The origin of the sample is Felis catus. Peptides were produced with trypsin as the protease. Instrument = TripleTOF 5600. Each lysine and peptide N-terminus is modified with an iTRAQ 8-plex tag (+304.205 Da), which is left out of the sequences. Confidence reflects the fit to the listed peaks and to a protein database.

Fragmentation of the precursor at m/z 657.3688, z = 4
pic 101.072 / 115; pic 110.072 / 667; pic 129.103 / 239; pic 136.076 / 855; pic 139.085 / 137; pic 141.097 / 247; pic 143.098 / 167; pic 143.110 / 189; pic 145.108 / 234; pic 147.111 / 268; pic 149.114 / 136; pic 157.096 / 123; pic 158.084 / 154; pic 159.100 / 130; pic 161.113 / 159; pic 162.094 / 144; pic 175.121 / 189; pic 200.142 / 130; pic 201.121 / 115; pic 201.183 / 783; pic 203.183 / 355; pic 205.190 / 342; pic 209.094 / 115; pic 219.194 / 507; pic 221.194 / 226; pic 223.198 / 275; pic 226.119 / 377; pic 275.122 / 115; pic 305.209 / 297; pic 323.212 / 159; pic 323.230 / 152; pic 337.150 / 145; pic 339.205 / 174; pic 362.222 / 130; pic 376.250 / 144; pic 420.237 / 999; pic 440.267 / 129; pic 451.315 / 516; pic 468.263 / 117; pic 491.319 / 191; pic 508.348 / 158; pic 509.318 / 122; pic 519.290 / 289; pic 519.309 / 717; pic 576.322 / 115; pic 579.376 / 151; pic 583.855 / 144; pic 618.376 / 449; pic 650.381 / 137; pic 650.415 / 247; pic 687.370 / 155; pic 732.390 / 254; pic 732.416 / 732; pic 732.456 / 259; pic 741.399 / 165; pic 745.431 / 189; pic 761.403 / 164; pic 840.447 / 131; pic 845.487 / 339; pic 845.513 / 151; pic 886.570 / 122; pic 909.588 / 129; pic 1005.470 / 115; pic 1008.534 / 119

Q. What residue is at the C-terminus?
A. K, lysine.

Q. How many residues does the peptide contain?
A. The peptide is 17 residues long.

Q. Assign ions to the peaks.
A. Imm-Q 101.072; Imm-H 110.072; Imm-Y 136.076; int PQL 339.205; b1 420.237; y1 451.315; a2 491.319; b2 519.309; y7++ 576.322; y2 579.376; b3 618.376; y3 650.415; b4 732.416; y4-NH3 732.456; y10++ 745.431; b5 845.513

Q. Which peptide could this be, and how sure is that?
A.
#1 DVVNIYEPQLQHHVAQK [99%]

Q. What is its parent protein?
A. UDP-N-acetylglucosamine pyrophosphorylase 1 (UAP1, A0ABI7X729), residues 386 to 402.